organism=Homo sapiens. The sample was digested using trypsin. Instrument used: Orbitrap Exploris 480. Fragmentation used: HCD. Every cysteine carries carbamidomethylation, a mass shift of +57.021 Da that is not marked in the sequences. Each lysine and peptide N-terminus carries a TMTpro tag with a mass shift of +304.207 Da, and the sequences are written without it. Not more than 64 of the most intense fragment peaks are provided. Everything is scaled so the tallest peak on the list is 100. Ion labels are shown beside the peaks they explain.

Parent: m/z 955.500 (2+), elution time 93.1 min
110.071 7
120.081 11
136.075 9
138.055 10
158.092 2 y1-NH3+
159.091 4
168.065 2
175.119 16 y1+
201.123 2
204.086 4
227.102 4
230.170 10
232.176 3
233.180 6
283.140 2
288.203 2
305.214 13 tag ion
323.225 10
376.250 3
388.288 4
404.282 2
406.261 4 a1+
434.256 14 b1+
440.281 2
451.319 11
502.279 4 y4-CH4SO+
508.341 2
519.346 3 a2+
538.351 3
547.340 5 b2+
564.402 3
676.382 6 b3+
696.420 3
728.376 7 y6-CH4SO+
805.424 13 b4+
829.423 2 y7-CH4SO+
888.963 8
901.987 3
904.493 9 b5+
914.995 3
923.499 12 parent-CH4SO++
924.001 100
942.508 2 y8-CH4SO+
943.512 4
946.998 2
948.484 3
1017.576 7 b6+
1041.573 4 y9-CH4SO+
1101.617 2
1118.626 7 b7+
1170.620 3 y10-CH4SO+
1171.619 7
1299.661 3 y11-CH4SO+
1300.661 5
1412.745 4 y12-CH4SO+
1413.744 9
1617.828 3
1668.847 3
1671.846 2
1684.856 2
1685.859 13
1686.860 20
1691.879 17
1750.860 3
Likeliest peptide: EIEEVLTPEM[Oxidation]LMR, probability 0.65; alternatively EIEEVLTPEMLM[Oxidation]R, probability 0.30
From protein: Kallistatin (SERPINA4, P29622)
Observed mass: 1908.985 Da